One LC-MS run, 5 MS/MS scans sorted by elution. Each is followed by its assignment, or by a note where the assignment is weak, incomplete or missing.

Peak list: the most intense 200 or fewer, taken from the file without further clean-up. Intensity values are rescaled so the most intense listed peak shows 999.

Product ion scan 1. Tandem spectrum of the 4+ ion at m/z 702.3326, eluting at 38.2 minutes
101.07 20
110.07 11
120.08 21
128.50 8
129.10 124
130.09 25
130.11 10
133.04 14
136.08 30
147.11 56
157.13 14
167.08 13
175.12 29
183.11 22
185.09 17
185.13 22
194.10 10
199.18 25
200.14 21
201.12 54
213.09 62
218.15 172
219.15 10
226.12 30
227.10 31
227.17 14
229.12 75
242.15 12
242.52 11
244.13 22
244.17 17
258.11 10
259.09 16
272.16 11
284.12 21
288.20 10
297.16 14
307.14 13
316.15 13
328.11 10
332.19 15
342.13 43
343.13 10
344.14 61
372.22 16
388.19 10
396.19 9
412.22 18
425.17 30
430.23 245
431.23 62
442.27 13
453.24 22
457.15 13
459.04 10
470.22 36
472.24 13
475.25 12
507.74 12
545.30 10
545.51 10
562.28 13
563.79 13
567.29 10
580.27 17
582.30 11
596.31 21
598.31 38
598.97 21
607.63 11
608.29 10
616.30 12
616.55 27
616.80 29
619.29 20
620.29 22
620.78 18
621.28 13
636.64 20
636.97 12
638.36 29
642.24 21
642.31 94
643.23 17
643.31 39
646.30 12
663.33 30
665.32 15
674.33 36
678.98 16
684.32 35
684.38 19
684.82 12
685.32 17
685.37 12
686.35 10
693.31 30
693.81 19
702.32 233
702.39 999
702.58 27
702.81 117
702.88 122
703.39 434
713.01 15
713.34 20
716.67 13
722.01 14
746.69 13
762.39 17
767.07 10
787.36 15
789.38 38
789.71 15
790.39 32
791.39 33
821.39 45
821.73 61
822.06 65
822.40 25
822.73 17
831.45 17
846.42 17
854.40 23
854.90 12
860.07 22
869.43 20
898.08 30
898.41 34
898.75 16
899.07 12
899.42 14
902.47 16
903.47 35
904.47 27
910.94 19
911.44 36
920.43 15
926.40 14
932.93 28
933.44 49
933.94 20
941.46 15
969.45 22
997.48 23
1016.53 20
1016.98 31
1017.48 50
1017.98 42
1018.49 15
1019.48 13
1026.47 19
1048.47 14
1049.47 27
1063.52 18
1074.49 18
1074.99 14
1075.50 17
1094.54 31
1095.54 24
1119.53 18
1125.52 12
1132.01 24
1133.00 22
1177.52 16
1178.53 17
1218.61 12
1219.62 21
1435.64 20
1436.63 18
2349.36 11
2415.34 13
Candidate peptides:
* IDDPEDKKPEDWDKPQNIPDPDAK as its M+1 isotope (prob. 55%)
* IDDPEDKKPEDWDKPQ(+0.98)NIPDPDAK (prob. 5%)
* anything else (prob. 40%)
Precursor neutral mass: 2805.301 Da (M+1 peak)
Peak annotations for the first candidate:
147.11 → y1
218.15 → y2
430.23 → y4
642.31 → y6
869.43 → y8
997.48 → y9
1094.54 → y10
932.93 → y16^2
821.39 → y21^3
616.30 → y21^4
898.08 → y23^3
229.12 → b2
344.14 → b3
941.46 → b8
646.30 → b16^3
684.32 → b17^3
722.01 → b18^3
129.10 → y1-18
130.09 → y1-17
200.14 → y2-18
412.22 → y4-18
201.12 → a2
316.15 → a3
284.12 → internal PDA
328.11 → internal DDP
342.13 → internal DPE
372.22 → internal DKK
425.17 → internal PDPD
453.24 → internal PQNI
457.15 → internal DDPE
470.22 → internal PEDK
643.23 → internal PEDWD
665.32 → internal PQNIPD
101.07 → immonium Q
130.11 → y1-18+i
219.15 → y2+i
343.13 → internal DPE+i
431.23 → y4+i
616.55 → y21^4+i
616.80 → y21^4+2i
643.31 → y6+i
821.73 → y21^3+i
822.06 → y21^3+2i
822.40 → y21^3+3i
898.41 → y23^3+i
898.75 → y23^3+2i
933.44 → y16^2+i
933.94 → y16^2+2i
1095.54 → y10+i

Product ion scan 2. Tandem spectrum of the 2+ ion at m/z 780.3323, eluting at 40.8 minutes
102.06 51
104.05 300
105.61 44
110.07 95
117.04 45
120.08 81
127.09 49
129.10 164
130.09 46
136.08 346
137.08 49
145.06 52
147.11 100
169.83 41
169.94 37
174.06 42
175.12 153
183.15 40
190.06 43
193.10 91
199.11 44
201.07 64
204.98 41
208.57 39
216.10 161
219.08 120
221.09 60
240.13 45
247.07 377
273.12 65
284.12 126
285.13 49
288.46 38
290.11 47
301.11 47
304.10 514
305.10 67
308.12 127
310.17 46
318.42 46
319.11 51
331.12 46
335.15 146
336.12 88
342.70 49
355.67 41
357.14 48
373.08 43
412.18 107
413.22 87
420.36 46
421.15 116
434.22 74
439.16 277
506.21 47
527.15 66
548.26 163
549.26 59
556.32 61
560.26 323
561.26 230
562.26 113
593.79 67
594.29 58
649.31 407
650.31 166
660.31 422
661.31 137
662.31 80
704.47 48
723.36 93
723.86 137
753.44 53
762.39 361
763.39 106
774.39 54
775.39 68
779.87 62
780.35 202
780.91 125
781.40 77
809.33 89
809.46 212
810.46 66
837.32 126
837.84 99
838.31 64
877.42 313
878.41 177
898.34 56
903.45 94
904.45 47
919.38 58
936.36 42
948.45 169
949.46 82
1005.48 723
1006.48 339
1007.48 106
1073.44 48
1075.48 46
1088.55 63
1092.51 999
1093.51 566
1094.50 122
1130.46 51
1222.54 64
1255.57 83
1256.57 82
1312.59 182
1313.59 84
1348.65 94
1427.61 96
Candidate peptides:
* MDGYSGADITNVC(+57.02)R as its M+1 isotope (prob. 99%)
Precursor neutral mass: 1558.650 Da (M+1 peak)
Peak annotations:
175.12 → y1
335.15 → y2
434.22 → y3
548.26 → y4
649.31 → y5
762.39 → y6
877.42 → y7
948.45 → y8
1005.48 → y9
1092.51 → y10
1255.57 → y11
1312.59 → y12
1427.61 → y13
247.07 → b2
304.10 → b3
1075.48 → y10-17
219.08 → a2
145.06 → internal SG
193.10 → internal GY-28
216.10 → internal TN
221.09 → internal GY
290.11 → internal GYS-18
308.12 → internal GYS
331.12 → internal SGAD
336.12 → internal DGY
104.05 → immonium M
136.08 → immonium Y
137.08 → immonium Y+i
305.10 → b3+i
549.26 → y4+i
650.31 → y5+i
763.39 → y6+i
878.41 → y7+i
949.46 → y8+i
1006.48 → y9+i
1007.48 → y9+2i
1093.51 → y10+i
1256.57 → y11+i
1313.59 → y12+i

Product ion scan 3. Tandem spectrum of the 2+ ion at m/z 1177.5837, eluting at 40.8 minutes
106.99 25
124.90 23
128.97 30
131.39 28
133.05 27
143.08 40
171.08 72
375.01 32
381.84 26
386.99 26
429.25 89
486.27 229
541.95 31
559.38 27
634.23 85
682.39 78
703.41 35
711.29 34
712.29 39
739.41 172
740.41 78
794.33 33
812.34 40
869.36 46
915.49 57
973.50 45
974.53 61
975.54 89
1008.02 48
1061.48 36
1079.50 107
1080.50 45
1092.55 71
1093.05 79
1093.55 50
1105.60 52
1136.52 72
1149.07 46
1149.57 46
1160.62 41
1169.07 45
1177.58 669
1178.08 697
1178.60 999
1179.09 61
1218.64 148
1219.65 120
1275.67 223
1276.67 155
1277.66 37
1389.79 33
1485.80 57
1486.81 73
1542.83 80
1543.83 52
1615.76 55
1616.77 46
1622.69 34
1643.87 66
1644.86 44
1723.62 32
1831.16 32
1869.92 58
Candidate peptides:
* GP(+15.99)P(+15.99)GPTGDTGPIGP(+15.99)P(+15.99)GPVGPVGPQGK (prob. 30%)
* anything else (prob. 70%)
Precursor neutral mass: 2353.153 Da
Peak annotations:
429.25 → y4
486.27 → y5
682.39 → y7
739.41 → y8
1105.60 → y12
1218.64 → y13
1275.67 → y14
1485.80 → y16
1542.83 → y17
1643.87 → y18
1092.55 → y24^2
1149.07 → y25^2
171.08 → b2
711.29 → b8
812.34 → b9
869.36 → b10
1079.50 → b12
1136.52 → b13
1615.76 → b18
794.33 → b9-18
1061.48 → b12-18
143.08 → a2
1169.07 → precursor-17^2
1177.58 → precursor^2
740.41 → y8+i
1080.50 → b12+i
1093.05 → y24^2+i
1093.55 → y24^2+2i
1149.57 → y25^2+i
1178.08 → precursor^2+i
1219.65 → y13+i
1276.67 → y14+i
1277.66 → y14+2i
1486.81 → y16+i
1543.83 → y17+i
1616.77 → b18+i

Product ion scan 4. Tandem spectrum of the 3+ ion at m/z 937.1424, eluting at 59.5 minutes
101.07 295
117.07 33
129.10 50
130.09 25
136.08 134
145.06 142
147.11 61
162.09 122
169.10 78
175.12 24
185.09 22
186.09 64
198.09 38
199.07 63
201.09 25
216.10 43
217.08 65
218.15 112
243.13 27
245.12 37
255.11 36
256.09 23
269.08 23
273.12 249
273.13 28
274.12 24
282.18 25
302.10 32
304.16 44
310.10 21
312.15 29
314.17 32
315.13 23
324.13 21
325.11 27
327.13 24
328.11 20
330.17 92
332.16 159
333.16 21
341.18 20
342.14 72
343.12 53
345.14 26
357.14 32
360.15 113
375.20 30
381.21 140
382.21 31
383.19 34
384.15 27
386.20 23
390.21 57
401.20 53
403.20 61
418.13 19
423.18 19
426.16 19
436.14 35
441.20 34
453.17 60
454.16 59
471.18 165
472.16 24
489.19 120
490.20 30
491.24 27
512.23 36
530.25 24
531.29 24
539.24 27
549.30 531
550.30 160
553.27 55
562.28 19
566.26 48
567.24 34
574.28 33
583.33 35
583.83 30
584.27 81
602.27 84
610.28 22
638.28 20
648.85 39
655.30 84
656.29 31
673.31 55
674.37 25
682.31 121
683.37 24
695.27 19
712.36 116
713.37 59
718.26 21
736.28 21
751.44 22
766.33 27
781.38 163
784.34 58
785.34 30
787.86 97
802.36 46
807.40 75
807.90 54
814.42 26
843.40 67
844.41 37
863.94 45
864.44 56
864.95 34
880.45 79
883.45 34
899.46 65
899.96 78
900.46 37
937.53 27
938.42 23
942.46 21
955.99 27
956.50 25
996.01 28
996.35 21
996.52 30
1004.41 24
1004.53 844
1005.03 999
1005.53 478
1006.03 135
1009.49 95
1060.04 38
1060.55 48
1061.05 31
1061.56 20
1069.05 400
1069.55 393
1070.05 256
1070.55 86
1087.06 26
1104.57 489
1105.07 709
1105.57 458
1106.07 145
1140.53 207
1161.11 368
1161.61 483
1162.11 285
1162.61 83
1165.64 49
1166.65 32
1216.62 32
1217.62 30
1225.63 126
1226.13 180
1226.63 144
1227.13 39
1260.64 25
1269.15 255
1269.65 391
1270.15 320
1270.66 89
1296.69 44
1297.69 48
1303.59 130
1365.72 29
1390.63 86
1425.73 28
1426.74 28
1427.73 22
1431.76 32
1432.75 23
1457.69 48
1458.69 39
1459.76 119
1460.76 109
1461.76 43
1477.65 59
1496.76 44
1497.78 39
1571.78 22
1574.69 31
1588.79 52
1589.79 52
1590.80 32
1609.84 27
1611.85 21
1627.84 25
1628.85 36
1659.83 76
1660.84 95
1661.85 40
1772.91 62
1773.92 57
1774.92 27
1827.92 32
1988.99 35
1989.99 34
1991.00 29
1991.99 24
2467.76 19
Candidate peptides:
* SGQSELAEPIAVR(+14.02)PTSETVMYPAYAK (prob. 75%)
* SGQSELAEPIAVRPTSE(+14.02)TVMYPAYAK (prob. 5%)
* anything else (prob. 20%)
Precursor neutral mass: 2808.405 Da
Peak annotations for the first candidate:
147.11 → y1
218.15 → y2
381.21 → y3
549.30 → y5
712.36 → y6
843.40 → y7
942.46 → y8
1457.69 → y13
863.94 → y15^2
899.46 → y16^2
1004.53 → y18^2
1069.05 → y19^2
1104.57 → y20^2
1161.11 → y21^2
1225.63 → y22^2
1269.15 → y23^2
145.06 → b2
273.12 → b3
360.15 → b4
489.19 → b5
602.27 → b6
673.31 → b7
802.36 → b8
129.10 → y1-18
130.09 → y1-17
996.01 → y18-17^2
1060.04 → y19-18^2
1216.62 → y22-18^2
1260.64 → y23-17^2
255.11 → b3-18
256.09 → b3-17
342.14 → b4-18
343.12 → b4-17
471.18 → b5-18
472.16 → b5-17
584.27 → b6-18
655.30 → b7-18
656.29 → b7-17
784.34 → b8-18
1431.76 → b14-18
117.07 → a2
245.12 → a3
574.28 → a6
169.10 → internal PA
186.09 → internal GQ
198.09 → internal QS-18
199.07 → internal SE-18
201.09 → internal AE
216.10 → internal QS
217.08 → internal SE
243.13 → internal EL
282.18 → internal PIA
312.15 → internal SEL-18
314.17 → internal ELA
327.13 → internal QSE-18
330.17 → internal SEL
332.16 → internal YPA
345.14 → internal QSE
401.20 → internal SELA
403.20 → internal PAYA
101.07 → immonium Q
136.08 → immonium Y
274.12 → b3+i
333.16 → internal YPA+i
382.21 → y3+i
490.20 → b5+i
550.30 → y5+i
713.37 → y6+i
785.34 → b8-18+i
844.41 → y7+i
864.44 → y15^2+i
864.95 → y15^2+2i
899.96 → y16^2+i
900.46 → y16^2+2i
996.52 → y18-17^2+i
1005.03 → y18^2+i
1005.53 → y18^2+2i
1006.03 → y18^2+3i
1060.55 → y19-18^2+i
1061.05 → y19-18^2+2i
1061.56 → y19-18^2+3i
1069.55 → y19^2+i
1070.05 → y19^2+2i
1070.55 → y19^2+3i
1105.07 → y20^2+i
1105.57 → y20^2+2i
1106.07 → y20^2+3i
1161.61 → y21^2+i
1162.11 → y21^2+2i
1162.61 → y21^2+3i
1226.13 → y22^2+i
1226.63 → y22^2+2i
1227.13 → y22^2+3i
1269.65 → y23^2+i
1270.15 → y23^2+2i
1270.66 → y23^2+3i
1432.75 → b14-18+i
1458.69 → y13+i

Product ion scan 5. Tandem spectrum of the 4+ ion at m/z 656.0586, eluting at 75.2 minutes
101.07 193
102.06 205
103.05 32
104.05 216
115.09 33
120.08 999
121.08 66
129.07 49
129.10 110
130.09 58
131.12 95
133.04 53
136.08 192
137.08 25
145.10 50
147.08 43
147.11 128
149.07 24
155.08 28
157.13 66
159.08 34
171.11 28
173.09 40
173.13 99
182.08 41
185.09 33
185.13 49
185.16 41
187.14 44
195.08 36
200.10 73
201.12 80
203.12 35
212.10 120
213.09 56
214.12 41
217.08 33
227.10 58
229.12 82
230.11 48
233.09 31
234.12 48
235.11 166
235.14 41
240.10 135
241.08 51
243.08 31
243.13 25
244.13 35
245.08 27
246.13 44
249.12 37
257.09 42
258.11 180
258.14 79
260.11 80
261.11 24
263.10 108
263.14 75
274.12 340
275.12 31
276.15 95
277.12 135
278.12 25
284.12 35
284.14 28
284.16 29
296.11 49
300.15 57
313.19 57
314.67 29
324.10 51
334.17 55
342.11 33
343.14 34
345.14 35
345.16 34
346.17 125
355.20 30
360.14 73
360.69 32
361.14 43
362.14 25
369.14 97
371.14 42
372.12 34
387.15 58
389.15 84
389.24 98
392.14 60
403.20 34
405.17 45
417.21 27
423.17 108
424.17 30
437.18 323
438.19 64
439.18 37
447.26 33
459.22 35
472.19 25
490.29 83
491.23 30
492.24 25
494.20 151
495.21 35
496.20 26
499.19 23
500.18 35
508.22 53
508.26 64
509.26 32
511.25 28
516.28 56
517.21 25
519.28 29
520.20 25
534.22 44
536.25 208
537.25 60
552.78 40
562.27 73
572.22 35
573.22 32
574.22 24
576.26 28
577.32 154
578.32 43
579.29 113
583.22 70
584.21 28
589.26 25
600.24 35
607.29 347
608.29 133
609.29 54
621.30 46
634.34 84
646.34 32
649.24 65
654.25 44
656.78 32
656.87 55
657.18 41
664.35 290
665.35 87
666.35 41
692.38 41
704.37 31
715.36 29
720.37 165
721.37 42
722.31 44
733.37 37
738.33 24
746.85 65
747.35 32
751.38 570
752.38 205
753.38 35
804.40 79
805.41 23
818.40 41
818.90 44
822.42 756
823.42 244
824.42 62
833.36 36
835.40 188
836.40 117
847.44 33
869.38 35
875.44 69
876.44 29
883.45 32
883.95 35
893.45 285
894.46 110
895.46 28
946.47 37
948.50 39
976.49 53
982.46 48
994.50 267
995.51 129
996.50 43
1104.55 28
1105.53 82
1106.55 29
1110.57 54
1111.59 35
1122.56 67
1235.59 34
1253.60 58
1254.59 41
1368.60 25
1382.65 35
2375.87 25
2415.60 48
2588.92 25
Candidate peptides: no confident match
Precursor neutral mass: 2620.205 Da

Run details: The origin of the sample is Actinia fragacea. The sample: material: nematocysts; extract: SDT buffer protein extract, trypsin digest. The peptides come from proteins digested with trypsin. Measured on Q Exactive HF.